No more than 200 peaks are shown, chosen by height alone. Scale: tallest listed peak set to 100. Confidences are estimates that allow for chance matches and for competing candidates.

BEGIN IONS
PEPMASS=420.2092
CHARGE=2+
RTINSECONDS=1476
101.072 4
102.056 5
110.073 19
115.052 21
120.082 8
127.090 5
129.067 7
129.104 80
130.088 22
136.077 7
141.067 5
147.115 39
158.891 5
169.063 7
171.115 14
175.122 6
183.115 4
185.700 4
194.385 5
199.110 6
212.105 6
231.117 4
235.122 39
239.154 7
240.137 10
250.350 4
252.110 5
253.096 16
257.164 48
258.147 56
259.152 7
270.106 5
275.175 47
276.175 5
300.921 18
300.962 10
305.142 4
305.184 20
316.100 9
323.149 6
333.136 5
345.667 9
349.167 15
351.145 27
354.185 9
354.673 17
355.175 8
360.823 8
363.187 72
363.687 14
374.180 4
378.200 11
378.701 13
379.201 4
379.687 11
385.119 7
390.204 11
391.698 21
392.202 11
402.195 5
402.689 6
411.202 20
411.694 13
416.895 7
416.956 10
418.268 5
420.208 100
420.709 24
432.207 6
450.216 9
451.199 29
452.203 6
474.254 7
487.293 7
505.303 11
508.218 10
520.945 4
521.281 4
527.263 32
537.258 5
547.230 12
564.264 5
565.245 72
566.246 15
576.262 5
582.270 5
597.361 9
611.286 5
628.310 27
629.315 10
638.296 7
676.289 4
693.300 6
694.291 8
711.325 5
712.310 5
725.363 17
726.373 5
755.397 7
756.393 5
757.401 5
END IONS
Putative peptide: GGPTHDQK
Est. probability: 99%
Formula: C34H54N12O13
Calculated mass: 838.3933 Da
Intensity explained: 67%
Bond coverage: 7 of 7
Observed mass: 838.404 Da
Cleavage: one end was not made by the enzyme
Order not fixed by the main ion series: none
Peak assignments:
* 147.115 = y1
* 275.175 = y2
* 390.204 = y3
* 527.263 = y4
* 628.310 = y5
* 725.363 = y6
* 363.187 = y6^2+
* 391.698 = y7^2+
* 115.052 = b2
* 212.105 = b3
* 450.216 = b5
* 565.245 = b6
* 693.300 = b7
* 129.104 = y1-H2O
* 130.088 = y1-NH3
* 257.164 = y2-H2O
* 258.147 = y2-NH3
* 611.286 = y5-NH3
* 354.185 = y6-H2O^2+
* 354.673 = y6-NH3^2+
* 432.207 = b5-H2O
* 547.230 = b6-H2O
* 411.202 = precursor-H2O^2+
* 411.694 = precursor-NH3^2+
* 420.208 = precursor^2+
* 171.115 = int PT-CO
* 199.110 = int PT
* 253.096 = int HD
* 451.199 = int PTHD
* 101.072 = Imm-Q
* 110.073 = Imm-H
* 259.152 = y2-NH3 isotope
* 276.175 = y2 isotope
* 355.175 = y6-NH3^2+ isotope
* 363.687 = y6^2+ isotope
* 392.202 = y7^2+ isotope
* 420.709 = precursor^2+ isotope
* 452.203 = int PTHD isotope
* 566.246 = b6 isotope
* 629.315 = y5 isotope
* 726.373 = y6 isotope

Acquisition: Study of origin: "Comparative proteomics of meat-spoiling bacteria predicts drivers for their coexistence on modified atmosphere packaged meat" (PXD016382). Protease for the digest: trypsin. Fragmentation was carried out by HCD, with Q Exactive HF-X as the instrument.